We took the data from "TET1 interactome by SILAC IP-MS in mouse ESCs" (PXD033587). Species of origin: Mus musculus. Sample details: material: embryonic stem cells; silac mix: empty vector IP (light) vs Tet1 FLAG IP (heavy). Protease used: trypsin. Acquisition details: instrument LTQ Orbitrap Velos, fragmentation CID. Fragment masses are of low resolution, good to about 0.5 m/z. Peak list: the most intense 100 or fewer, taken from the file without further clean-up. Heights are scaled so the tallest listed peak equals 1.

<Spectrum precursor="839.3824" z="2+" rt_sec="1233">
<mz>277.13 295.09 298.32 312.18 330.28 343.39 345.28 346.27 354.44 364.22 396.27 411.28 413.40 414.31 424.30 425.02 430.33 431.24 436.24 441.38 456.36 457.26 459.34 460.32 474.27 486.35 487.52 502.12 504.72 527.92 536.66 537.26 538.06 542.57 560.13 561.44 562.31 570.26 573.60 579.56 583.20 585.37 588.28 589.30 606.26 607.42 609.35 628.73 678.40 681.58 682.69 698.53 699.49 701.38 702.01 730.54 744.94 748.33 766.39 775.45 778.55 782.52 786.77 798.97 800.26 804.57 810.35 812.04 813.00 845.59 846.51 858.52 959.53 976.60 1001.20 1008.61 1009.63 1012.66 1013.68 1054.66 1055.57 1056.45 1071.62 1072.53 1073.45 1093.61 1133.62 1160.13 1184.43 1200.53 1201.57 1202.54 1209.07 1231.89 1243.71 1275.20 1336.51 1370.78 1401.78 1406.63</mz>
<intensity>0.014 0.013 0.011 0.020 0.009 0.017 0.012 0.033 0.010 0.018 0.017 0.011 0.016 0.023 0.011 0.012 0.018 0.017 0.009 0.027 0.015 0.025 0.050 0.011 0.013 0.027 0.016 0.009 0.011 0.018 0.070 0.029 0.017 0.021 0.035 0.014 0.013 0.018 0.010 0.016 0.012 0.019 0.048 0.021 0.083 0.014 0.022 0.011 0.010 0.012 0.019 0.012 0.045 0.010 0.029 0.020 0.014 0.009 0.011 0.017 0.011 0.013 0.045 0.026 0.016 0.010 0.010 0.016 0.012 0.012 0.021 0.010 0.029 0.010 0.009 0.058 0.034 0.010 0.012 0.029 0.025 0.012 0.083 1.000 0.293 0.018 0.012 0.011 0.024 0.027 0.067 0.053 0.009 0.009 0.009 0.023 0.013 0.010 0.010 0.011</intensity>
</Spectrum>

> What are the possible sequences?
FESLEPEM(+15.99)NNQASR(+10.01)
Confidence in the match: 0.99

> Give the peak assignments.
699.49 is y6 | 846.51 is y7 | 1072.53 is y9 | 1201.57 is y10 | 606.26 is b5 | 1054.66 is y9-H2O | 1184.43 is y10-NH3 | 346.27 is b3-H2O | 459.34 is b4-H2O | 588.28 is b5-H2O | 460.32 is b4-H2O isotope | 589.30 is b5-H2O isotope | 607.42 is b5 isotope | 1073.45 is y9 isotope | 1202.54 is y10 isotope

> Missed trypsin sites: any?
None were missed.